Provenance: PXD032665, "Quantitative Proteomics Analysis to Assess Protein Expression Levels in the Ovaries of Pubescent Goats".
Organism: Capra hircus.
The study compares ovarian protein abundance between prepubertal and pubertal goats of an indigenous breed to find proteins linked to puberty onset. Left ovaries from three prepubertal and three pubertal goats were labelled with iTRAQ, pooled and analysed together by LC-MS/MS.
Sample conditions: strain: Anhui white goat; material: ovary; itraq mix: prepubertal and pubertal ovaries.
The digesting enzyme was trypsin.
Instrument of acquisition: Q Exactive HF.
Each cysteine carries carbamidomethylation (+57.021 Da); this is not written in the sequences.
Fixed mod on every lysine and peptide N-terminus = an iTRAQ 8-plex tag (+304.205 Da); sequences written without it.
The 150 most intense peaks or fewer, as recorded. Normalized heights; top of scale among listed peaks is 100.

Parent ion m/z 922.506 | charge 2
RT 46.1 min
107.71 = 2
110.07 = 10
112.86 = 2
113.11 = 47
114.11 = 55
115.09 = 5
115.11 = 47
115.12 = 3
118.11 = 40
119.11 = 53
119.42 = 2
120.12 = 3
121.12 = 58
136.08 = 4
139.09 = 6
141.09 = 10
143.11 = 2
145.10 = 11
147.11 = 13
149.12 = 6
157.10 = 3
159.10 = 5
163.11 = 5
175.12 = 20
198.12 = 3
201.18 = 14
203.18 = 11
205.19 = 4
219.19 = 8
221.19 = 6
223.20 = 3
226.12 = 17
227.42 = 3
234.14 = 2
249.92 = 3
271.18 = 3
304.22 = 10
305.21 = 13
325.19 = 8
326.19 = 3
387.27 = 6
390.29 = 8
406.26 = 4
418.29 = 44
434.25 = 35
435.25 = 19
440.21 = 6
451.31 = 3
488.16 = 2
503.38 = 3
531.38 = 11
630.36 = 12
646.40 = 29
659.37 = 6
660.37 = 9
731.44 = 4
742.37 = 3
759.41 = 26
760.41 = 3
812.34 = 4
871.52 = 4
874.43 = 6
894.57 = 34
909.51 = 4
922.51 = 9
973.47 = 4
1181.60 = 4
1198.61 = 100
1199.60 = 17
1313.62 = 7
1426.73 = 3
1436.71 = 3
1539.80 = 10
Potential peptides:
1. LIDPQVDENEVLR - confident, 99%
Intensity explained: 70%; Source protein: E3 ubiquitin-protein ligase RNF213 (RNF213, A0A452EYY6); Position in protein: 1859-1871; Organism: Capra hircus; Residues whose order the peaks leave open: P4-Q5, N9-E10, V11-L12
Assignments:
ion	m/z
tag reporter	113.11
tag reporter	114.11
tag reporter	115.11
tag reporter	115.12
tag reporter	118.11
tag reporter	119.11
tag reporter	120.12
tag reporter	121.12
y1	175.12
PQ-CO internal	198.12
PQ internal	226.12
y2-NH3	271.18
PQV internal	325.19
PQV internal M+1	326.19
y3	387.27
a1	390.29
b1	418.29
DPQV internal	440.21
a2	503.38
b2	531.38
y5	630.36
b3	646.40
y6-NH3	742.37
y6	759.41
y6 M+1	760.41
b5	871.52
y7	874.43
precursor 2+	922.51
y10-NH3	1181.60
y10	1198.61
y10 M+1	1199.60
y11	1313.62
y12	1426.73
b11-NH3	1539.80